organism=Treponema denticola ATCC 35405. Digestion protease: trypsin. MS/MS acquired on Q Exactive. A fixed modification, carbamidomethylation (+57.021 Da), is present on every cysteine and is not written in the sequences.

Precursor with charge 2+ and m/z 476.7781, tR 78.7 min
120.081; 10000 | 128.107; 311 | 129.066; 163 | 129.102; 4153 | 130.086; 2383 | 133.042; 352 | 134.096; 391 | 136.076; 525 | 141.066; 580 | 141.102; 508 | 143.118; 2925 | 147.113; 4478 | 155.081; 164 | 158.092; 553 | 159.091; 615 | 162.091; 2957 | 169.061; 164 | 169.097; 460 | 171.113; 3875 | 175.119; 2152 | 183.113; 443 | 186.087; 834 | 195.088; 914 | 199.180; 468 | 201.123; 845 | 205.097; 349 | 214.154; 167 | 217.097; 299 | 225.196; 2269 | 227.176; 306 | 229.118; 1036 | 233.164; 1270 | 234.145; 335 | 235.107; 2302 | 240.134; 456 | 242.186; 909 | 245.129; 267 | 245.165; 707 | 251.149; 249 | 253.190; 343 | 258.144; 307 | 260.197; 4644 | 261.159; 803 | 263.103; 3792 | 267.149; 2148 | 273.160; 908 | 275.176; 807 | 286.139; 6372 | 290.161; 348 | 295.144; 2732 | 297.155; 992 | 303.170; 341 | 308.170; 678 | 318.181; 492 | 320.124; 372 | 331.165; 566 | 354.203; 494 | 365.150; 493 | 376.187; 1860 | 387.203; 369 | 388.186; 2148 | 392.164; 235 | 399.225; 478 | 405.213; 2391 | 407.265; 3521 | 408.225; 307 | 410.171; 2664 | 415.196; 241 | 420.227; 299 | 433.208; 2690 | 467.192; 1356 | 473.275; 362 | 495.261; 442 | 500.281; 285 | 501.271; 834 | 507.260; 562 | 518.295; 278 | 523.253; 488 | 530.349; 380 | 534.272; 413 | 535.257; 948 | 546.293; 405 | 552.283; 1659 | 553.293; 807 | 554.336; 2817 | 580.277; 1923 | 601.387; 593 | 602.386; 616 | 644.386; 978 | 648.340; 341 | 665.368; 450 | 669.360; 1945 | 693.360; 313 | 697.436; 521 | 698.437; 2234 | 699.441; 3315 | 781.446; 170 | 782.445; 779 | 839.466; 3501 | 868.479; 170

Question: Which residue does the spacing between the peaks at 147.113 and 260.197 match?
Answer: The distance between the peaks is 113.084, which fits the residue mass of leucine or isoleucine (L/I), 113.084.

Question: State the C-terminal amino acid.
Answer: K, that is, lysine.

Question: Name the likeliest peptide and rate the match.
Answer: IGLDFFLK, 0.99

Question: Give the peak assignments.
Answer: [(120.081, "imm. F"), (129.102, "y1-H2O"), (130.086, "y1-NH3"), (143.118, "a2"), (147.113, "y1"), (171.113, "b2"), (242.186, "y2-H2O"), (260.197, "y2"), (286.139, "int(GLD)"), (376.187, "int(LDF)"), (399.225, "b4"), (407.265, "y3"), (408.225, "int(FFL)"), (410.171, "int(DFF)"), (433.208, "int(GLDF)"), (518.295, "a5"), (523.253, "int(LDFF)"), (546.293, "b5"), (554.336, "y4"), (665.368, "a6"), (669.360, "y5"), (693.360, "b6"), (782.445, "y6"), (839.466, "y7")]

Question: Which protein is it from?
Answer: DNA 3'-5' helicase (TDE_0085, Q73RK3), residues 137 to 144.

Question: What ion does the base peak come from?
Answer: m/z 120.081 is imm. F: the immonium ion of phenylalanine.

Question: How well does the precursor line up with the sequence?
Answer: Calculated m/z: 476.7788; error: -1.4 ppm.